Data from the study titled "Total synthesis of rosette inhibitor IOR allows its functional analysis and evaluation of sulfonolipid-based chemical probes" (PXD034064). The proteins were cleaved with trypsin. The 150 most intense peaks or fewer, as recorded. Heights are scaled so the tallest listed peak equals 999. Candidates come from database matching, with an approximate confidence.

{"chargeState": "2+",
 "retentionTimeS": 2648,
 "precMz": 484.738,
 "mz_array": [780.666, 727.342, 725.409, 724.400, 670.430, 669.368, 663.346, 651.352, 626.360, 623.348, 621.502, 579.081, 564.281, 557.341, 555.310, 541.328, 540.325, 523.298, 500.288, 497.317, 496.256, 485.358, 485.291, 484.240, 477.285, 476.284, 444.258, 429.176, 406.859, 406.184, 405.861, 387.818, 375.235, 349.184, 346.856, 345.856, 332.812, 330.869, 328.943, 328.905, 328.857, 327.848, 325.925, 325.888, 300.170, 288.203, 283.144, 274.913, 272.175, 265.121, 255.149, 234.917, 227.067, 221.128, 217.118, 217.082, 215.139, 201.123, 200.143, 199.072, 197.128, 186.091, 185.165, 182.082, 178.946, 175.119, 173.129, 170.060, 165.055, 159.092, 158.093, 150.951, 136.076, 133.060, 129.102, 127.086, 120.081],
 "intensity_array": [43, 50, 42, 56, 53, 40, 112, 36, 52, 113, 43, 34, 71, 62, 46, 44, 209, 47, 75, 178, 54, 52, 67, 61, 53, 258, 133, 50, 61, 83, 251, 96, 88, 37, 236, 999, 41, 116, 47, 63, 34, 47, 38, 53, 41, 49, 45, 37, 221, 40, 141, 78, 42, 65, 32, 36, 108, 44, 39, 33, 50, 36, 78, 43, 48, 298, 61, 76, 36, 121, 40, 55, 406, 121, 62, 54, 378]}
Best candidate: EDTFTSLR
Estimated confidence: 99%
Other possibilities: none in contention
Mods: none
Intensity explained: 20%
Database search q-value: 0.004
Taxon: Salpingoeca rosetta
Measured neutral mass: 967.461 Da
Order not fixed by the main ion series: E1-D2
What each peak is: 120.081 Imm-F, 158.093 y1-NH3, 175.119 y1, 217.082 a2, 227.067 b2-H2O, 288.203 y2, 375.235 y3, 476.284 y4, 477.285 y4 13C, 623.348 y5, 724.400 y6, 725.409 y6 13C